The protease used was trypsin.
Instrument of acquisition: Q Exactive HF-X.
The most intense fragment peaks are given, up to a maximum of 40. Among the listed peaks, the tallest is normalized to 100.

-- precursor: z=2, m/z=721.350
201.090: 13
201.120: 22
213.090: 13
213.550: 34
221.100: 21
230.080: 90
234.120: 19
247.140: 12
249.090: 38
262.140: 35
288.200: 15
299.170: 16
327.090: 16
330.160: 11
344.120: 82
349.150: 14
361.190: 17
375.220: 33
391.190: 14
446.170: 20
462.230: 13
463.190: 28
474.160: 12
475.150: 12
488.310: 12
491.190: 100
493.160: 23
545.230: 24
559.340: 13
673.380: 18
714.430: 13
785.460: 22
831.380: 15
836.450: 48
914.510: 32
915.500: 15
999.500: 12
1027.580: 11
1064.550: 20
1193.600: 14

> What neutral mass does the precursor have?
The expression (m/z − 1.00728) × 2 evaluates to 1440.685 Da.

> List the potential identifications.
M[Oxidation]TEDIYNAIIDK - 99%

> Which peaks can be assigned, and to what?
249.090: b2
262.140: y2
299.170: internal NAI
349.150: internal YNA
375.220: y3
462.230: internal IYNA
475.150: b4-H2O
488.310: y4
493.160: b4
559.340: y5
673.380: y6
836.450: y7
1064.550: y9
1193.600: y10

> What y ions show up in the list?
y2, y3, y4, y5, y6, y7, y9 and y10.